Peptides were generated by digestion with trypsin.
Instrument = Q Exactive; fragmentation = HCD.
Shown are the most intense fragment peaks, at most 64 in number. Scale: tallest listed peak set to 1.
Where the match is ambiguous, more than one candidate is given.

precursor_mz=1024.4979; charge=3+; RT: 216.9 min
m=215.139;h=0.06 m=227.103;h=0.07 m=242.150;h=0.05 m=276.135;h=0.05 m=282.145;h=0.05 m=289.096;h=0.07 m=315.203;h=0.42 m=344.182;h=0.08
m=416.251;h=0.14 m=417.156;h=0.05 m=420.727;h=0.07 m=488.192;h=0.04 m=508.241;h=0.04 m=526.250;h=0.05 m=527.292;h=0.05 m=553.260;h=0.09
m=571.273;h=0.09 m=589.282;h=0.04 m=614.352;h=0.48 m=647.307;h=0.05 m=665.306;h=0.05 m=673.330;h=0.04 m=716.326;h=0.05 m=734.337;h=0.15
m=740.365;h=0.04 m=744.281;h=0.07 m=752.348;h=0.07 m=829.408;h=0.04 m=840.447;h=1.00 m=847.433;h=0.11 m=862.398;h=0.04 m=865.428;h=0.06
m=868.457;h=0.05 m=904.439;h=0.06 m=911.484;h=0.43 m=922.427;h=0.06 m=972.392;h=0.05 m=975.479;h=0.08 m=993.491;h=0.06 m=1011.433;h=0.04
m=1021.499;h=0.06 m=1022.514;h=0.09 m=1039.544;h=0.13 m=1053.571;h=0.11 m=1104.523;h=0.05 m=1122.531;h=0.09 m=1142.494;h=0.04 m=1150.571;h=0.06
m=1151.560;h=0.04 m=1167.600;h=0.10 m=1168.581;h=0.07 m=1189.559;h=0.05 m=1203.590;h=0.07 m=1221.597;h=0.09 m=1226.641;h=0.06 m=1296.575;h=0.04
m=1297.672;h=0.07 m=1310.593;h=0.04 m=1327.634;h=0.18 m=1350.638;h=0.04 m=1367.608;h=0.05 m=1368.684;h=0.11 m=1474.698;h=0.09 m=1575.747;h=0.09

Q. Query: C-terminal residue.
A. K, that is, lysine.

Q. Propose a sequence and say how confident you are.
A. SITGTEYLGAEVFQTFC(cam)QQAPEPTTPAK - confident

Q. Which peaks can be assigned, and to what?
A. 315.203 is y3; 416.251 is y4; 614.352 is y6; 840.447 is y8; 420.727 is y8++; 911.484 is y9; 1039.544 is y10; 1167.600 is y11; 1327.634 is y12; 1474.698 is y13; 1575.747 is y14; 975.479 is y17++; 589.282 is b6; 752.348 is b7; 865.428 is b8; 993.491 is b10; 1122.531 is b11; 1221.597 is b12; 1022.514 is y10-NH3; 1150.571 is y11-NH3; 1151.560 is y21-H2O++; 571.273 is b6-H2O; 734.337 is b7-H2O; 904.439 is b9-H2O; 1104.523 is b11-H2O; 1203.590 is b12-H2O; 215.139 is internal IT; 227.103 is internal PE; 242.150 is internal LGA; 276.135 is internal FQ; 289.096 is internal C(cam)Q; 417.156 is internal C(cam)QQ; 488.192 is internal C(cam)QQA; 526.250 is internal PEPTT

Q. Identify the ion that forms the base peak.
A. m/z 840.447 is labelled y8, which refers to the last 8 residues (PEPTTPAK), charge 1+.

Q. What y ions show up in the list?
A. y3, y4, y6, y8, y9, y10, y11, y12, y13, y14 and y17.